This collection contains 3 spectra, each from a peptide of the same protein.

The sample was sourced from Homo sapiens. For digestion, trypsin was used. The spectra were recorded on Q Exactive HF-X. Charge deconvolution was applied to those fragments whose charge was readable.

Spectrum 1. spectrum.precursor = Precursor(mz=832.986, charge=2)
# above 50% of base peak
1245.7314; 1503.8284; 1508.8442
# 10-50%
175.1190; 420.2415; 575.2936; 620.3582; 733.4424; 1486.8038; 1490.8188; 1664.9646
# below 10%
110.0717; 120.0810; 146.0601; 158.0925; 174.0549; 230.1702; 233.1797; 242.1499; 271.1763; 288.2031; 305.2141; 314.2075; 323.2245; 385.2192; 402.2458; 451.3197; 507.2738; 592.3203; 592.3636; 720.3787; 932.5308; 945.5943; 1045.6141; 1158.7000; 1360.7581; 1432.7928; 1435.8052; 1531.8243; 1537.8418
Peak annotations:
* 175.12 = y1+
* 288.20 = y2+
* 402.25 = y3+
* 592.32 = y4+
* 720.38 = y5+
* 932.53 = y7+
* 1045.61 = y8+
* 1158.70 = y9+
* 1245.73 = y10+
* 420.24 = b1+
* 507.27 = b2+
* 620.36 = b3+
* 733.44 = b4+
* 945.59 = b6+
* 158.09 = y1-NH3+
* 271.18 = y2-NH3+
* 385.22 = y3-NH3+
* 575.29 = y4-NH3+
* 592.36 = a3+
* 1664.96 = precursor+
* 242.15 = int IQ
* 314.21 = int SLL
* 305.21 = tag ion
Call: [TMTpro]-DSLLVIQW[Trp->Kynurenin]NIR (prob. 0.90)

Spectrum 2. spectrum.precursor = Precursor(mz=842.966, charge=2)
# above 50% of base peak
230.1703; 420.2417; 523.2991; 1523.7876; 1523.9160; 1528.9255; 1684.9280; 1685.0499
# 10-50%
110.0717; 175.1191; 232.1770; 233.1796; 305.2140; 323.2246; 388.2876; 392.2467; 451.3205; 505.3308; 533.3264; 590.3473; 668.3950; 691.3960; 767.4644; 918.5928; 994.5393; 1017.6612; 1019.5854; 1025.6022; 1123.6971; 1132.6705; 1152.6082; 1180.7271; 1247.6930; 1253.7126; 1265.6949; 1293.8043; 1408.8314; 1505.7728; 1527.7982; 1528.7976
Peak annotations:
* 994.54 = y6+
* 1152.61 = y8+
* 1265.69 = y9+
* 420.24 = b1+
* 533.33 = b2+
* 590.35 = b3+
* 691.40 = b4+
* 1123.70 = b5+
* 1180.73 = b6+
* 1293.80 = b7+
* 1408.83 = b8+
* 1247.69 = y9-H2O+
* 392.25 = a1+
* 505.33 = a2+
* 1684.93 = precursor+
* 305.21 = tag ion
Call: [TMTpro]-DIGTK[TMTpro]GLN[Deamidated]EE (prob. 0.98)

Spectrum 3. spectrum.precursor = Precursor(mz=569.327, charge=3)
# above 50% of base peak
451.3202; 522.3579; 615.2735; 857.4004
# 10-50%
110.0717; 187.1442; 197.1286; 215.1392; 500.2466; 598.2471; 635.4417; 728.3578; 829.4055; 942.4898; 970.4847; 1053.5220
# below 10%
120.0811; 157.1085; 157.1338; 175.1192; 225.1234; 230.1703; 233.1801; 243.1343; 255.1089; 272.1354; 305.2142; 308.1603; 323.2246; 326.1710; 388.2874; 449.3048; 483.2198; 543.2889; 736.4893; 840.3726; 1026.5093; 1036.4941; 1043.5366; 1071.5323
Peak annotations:
* 451.32 = y1+
* 522.36 = y2+
* 635.44 = y3+
* 736.49 = y4+
* 272.14 = b2+
* 500.25 = b4+
* 615.27 = b5+
* 728.36 = b6+
* 857.40 = b7+
* 970.48 = b8+
* 1071.53 = b9+
* 255.11 = b2-NH3+
* 483.22 = b4-NH3+
* 598.25 = b5-NH3+
* 840.37 = b7-NH3+
* 1053.52 = b9-H2O+
* 829.41 = a7+
* 942.49 = a8+
* 1043.54 = a9+
* 187.14 = int LT-CO
* 197.13 = int LT-H2O
* 215.14 = int LT
* 225.12 = int LE-H2O
* 243.13 = int LE
* 305.21 = tag ion
Call: RDIDDLELTLAK[TMTpro] (prob. 0.99)

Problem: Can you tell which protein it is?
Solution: Myosin-7 (MYH7, P12883).